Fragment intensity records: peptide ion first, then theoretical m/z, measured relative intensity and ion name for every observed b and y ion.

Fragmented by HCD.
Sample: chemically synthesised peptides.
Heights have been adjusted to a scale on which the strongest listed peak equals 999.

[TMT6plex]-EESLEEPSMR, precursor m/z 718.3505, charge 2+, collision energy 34
175.119	500	y(1)
306.159	50	y(2)
359.213	250	b(1)
393.191	30	y(3)
488.255	260	b(2)
490.244	999	y(4)
575.287	210	b(3)
619.287	270	y(5)
688.371	230	b(4)
748.329	60	y(6)
817.414	509	b(5)
861.413	40	y(7)
946.457	689	b(6)
948.445	210	y(8)
1077.488	80	y(9)
1130.542	60	b(8)
1261.582	70	b(9)

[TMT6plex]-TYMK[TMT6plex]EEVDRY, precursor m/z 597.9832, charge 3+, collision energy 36
182.081	559	y(1)
331.218	170	b(1)
338.182	699	y(2)
453.209	60	y(3)
491.793	200	b(4)++
494.281	190	b(2)
552.278	150	y(4)
556.315	370	b(5)++
584.314	80	y(7)++
620.836	749	b(6)++
625.322	90	b(3)
649.834	170	y(8)++
670.370	250	b(7)++
681.320	120	y(5)
727.884	999	b(8)++
731.366	210	y(9)++
1298.661	130	y(8)

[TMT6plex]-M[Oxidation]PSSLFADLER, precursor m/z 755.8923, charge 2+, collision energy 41
175.119	869	y(1)
304.162	90	y(2)
377.206	160	b(1)
417.246	999	y(3)
532.273	130	y(4)
561.290	10	b(3)
603.310	110	y(5)
648.322	60	b(4)
750.378	80	y(6)
761.406	70	b(5)
863.462	90	y(7)
908.475	10	b(6)
950.494	150	y(8)
1037.526	80	y(9)
1094.539	20	b(8)
1134.579	490	y(10)

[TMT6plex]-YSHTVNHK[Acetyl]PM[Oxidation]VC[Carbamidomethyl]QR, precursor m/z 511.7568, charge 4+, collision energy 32
175.119	410	y(1)
309.166	430	b(3)++
359.690	300	b(4)++
403.686	999	y(6)++
413.554	480	b(8)+++
463.208	380	y(3)
466.245	100	b(6)++
480.266	470	b(2)
488.739	180	y(7)++
494.917	150	b(10)+++
534.775	979	b(7)++
562.277	589	y(4)
617.324	120	b(3)
619.828	370	b(8)++
709.312	120	y(5)
714.348	120	y(11)++
718.372	160	b(4)
806.365	949	y(6)
817.441	140	b(5)
931.484	220	b(6)

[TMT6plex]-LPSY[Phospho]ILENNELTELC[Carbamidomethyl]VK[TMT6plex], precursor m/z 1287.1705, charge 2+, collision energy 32
343.254	999	b(1)
376.276	490	y(1)
440.307	50	b(2)
475.344	150	y(2)
635.375	250	y(3)
748.459	190	y(4)
770.369	70	b(4)
877.501	140	y(5)
883.453	90	b(5)
978.549	130	y(6)
996.537	130	b(6)
1091.633	120	y(7)
1116.047	110	y(16)++
1125.579	150	b(7)
1334.719	70	y(9)
1448.762	60	y(10)
1577.804	110	y(11)
1595.792	60	b(11)
1690.888	50	y(12)

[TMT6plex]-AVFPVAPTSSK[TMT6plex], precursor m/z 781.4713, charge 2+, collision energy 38
301.207	839	b(1)
374.724	30	y(5)++
376.276	150	y(1)
400.276	999	b(2)
410.242	20	y(6)++
463.308	110	y(2)
508.303	10	y(8)++
547.344	569	b(3)
550.340	120	y(3)
644.397	40	b(4)
651.387	40	y(4)
743.465	120	b(5)
748.440	500	y(5)
814.502	90	b(6)
819.477	200	y(6)
918.546	30	y(7)
1015.599	230	y(8)
1162.667	60	y(9)
1261.735	20	y(10)

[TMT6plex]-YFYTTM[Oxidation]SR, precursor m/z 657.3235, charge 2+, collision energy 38
175.119	904	y(1)
262.151	391	y(2)
393.234	999	b(1)
409.186	27	y(3)
540.302	823	b(2)
703.365	580	b(3)
774.345	54	y(6)
804.413	405	b(4)
905.461	270	b(5)
921.413	54	y(7)
1052.496	40	b(6)

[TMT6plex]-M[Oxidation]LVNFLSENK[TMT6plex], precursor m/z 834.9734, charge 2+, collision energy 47
376.276	999	y(1)
377.206	929	b(1)
490.319	769	y(2)
589.358	50	b(3)
619.361	360	y(3)
703.401	100	b(4)
706.393	619	y(4)
819.477	200	y(5)
966.546	100	y(6)
1080.589	90	y(7)

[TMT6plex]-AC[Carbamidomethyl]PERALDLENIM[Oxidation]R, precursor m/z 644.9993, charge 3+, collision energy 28
571.795	999	b(8)++
692.858	166	b(10)++
749.880	166	b(11)++
791.408	166	y(6)

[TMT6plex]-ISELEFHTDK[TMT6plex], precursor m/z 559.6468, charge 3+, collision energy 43
343.254	280	b(1)
365.208	110	y(4)++
376.276	779	y(1)
430.286	220	b(2)
438.742	20	y(5)++
491.303	380	y(2)
559.329	999	b(3)
592.350	759	y(3)
593.819	10	b(8)++
651.332	20	b(9)++
672.413	589	b(4)
729.409	130	y(4)
801.456	839	b(5)
876.478	20	y(5)
948.524	130	b(6)

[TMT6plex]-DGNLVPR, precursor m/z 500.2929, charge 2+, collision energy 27
175.119	533	y(1)
272.172	716	y(2)
345.197	716	b(1)
371.240	100	y(3)
402.219	83	b(2)
484.324	67	y(4)
516.262	483	b(3)
598.367	33	y(5)
629.346	716	b(4)
655.389	516	y(6)
728.414	999	b(5)
825.467	67	b(6)